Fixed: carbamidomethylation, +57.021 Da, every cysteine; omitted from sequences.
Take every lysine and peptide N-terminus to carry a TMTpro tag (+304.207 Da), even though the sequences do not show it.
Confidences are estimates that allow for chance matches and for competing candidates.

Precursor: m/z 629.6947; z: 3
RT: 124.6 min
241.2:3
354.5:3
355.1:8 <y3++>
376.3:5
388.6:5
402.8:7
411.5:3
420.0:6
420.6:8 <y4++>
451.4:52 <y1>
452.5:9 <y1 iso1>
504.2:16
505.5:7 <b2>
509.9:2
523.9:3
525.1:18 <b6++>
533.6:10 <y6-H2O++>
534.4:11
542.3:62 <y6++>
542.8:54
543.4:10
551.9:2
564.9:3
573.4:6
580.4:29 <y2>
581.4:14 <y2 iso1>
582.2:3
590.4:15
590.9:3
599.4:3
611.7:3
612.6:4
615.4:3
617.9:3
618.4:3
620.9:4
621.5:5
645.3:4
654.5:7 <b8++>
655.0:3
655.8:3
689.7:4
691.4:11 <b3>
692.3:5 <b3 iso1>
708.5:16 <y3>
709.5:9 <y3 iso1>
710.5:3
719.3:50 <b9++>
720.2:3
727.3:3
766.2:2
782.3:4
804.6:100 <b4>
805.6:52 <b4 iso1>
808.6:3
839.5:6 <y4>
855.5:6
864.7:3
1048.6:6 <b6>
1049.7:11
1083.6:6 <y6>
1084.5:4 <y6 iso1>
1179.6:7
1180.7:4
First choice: ISWIPFMQEK, 0.99
Monoisotopic mass: 1886.0621 Da; Mass error: +0.1 ppm; Matched intensity: 66%; Bonds covered: 7 of 9; Protein's organism: Mus musculus; Order taken from the database: I1-S2, P5-F6

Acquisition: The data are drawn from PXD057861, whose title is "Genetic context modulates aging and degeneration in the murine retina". Sample: Mus musculus. Conditions of this sample: material: retina; mixed conditions: nine mouse strains at 4, 12 and 18 months, both sexes, plus pooled carrier channel. Peptides were produced with trypsin as the protease. Mass spectrometer Orbitrap Eclipse, fragmentation CID. Fragment tolerance: 0.5 m/z.